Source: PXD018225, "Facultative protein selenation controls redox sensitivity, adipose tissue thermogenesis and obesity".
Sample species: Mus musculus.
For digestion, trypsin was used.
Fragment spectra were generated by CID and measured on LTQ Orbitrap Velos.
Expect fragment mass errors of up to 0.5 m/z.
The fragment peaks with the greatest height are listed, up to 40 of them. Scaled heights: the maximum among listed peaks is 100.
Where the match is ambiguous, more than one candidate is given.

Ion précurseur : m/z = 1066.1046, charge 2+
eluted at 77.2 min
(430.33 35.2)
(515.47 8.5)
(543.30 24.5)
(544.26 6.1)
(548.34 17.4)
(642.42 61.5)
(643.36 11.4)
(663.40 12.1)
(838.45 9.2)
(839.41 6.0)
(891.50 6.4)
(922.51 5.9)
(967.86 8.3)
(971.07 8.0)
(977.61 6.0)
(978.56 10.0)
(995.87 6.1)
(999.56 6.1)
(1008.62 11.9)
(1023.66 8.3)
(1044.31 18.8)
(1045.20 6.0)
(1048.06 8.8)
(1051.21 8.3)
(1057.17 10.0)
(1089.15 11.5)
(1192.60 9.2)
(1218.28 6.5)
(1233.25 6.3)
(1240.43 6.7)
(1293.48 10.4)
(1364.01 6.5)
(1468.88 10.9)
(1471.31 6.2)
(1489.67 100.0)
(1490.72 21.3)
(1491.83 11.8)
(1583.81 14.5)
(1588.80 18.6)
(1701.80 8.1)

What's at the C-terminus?
Aspartate (D).

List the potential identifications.
(tmt)-AEIVPVTTTVLDDK(tmt)GD (confidence 0.99)

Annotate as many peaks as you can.
b2 = 430.33, b3 = 543.30, b3 M+1 = 544.26, y3 = 548.34, b4 = 642.42, b4 M+1 = 643.36, y4 = 663.40, b6 = 838.45, b6 M+1 = 839.41, y6 = 891.50, b7-NH3 = 922.51, b14^2 = 971.07, b15^2 = 999.56, p-H2O^2 = 1057.17, y9 = 1192.60, y10 = 1293.48, b12 = 1468.88, y12 = 1489.67, y12 M+1 = 1490.72, b13 = 1583.81, y13 = 1588.80, y14 = 1701.80

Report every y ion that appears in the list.
y3, y4, y6, y9, y10, y12, y13 and y14.

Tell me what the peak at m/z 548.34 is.
What appears at m/z 548.34 is y3, namely the last 3 residues (KGD), charge 1+.

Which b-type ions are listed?
b2, b3, b4, b6, b12, b13, b14 and b15.

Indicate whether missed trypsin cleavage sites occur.
1, located after K14.